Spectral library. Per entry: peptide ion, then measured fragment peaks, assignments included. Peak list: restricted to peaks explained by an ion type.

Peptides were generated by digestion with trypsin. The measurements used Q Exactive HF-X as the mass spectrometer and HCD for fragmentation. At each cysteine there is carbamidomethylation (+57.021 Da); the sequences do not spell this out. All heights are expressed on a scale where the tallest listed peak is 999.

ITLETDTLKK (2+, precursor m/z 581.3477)
129.104 853 y1-H2O
130.089 143 y1-NH3
147.115 273 y1
187.147 999 a2
197.131 258 b2-H2O
215.142 816 b2
242.190 65 int. LK
243.137 126 int. LE
275.211 140 y2
310.217 228 b3-H2O
474.276 696 y8++
489.346 122 y4
524.806 349 y9++
673.349 67 b6
705.425 448 y6
816.453 115 y7-H2O
834.466 629 y7
947.552 931 y8
1048.607 439 y9
Assignment confidence: 0.99

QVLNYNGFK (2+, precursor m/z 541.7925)
101.073 163 a1
120.083 448 immonium F
129.104 590 y1-H2O
130.088 261 y1-NH3
136.078 289 immonium Y
147.115 508 y1
200.142 911 a2
210.127 326 b2-H2O
211.111 146 b2-NH3
228.137 468 b2
278.118 67 int. NY
294.185 131 y2
323.213 99 b3-H2O
324.196 102 b3-NH3
351.207 268 y3
428.225 61 y7++
437.255 83 b4-H2O
448.226 97 y4-NH3
465.251 292 y4
532.786 999 p-H2O++
600.326 67 b5-H2O
628.317 493 y5
725.334 237 y6-NH3
742.361 730 y6
771.388 182 b7-H2O
838.421 156 y7-NH3
855.447 962 y7
918.461 64 b8-H2O
954.519 74 y8
Assignment confidence: 0.99

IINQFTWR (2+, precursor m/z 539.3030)
120.083 28 immonium F
175.122 89 y1
199.183 805 a2
200.143 15 int. IN-CO
227.178 172 b2
228.136 43 int. IN
243.112 76 int. NQ
341.223 32 b3
356.199 15 int. INQ
360.188 23 y5-H2O++
361.203 64 y2
377.187 18 int. QFT
390.183 24 int. NQF
445.226 16 y3-NH3
462.252 128 y3
609.323 230 y4
720.360 30 y5-NH3
737.383 157 y5
834.398 113 y6-NH3
851.427 999 y6
947.487 32 y7-NH3
964.515 194 y7
Assignment confidence: 0.99